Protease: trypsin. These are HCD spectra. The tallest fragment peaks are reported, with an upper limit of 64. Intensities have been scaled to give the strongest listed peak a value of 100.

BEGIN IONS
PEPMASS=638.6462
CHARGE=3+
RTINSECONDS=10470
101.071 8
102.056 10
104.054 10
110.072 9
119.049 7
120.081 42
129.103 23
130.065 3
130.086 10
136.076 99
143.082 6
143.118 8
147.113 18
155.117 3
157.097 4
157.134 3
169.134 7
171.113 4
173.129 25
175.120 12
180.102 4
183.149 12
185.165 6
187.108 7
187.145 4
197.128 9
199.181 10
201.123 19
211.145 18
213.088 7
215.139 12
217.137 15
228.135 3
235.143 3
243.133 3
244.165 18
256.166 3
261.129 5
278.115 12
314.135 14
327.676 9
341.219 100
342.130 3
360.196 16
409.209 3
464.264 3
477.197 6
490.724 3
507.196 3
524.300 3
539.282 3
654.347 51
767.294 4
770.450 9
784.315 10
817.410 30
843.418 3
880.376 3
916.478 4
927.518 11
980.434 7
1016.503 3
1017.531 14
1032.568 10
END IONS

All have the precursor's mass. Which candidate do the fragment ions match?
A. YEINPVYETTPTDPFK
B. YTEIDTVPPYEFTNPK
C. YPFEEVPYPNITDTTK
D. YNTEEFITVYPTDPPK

D, sequence YNTEEFITVYPTDPPK. Matched b and y ions stand at 1 for A, 3 for B, 1 for C and 12 for D.

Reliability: 0.99
Fragment assignments:
102.056: immonium E
120.081: immonium F
129.103: y1-H2O+
130.086: y1-NH3+
136.076: immonium Y
147.113: y1+
171.113: y3++
173.129: internal-TV-CO
187.145: internal-IT-CO
197.128: internal-IT-H2O
201.123: internal-TV
213.088: internal-DP
215.139: internal-IT
244.165: y2+
278.115: b2+
314.135: internal-PTD
327.676: y6++
341.219: y3+
409.209: y7++
477.197: internal-YPTD
539.282: y5-H2O+
654.347: y6+
767.294: b6-NH3+
784.315: b6+
817.410: y7+
880.376: b7-NH3+
916.478: y8+
980.434: b8-H2O+
1017.531: y9+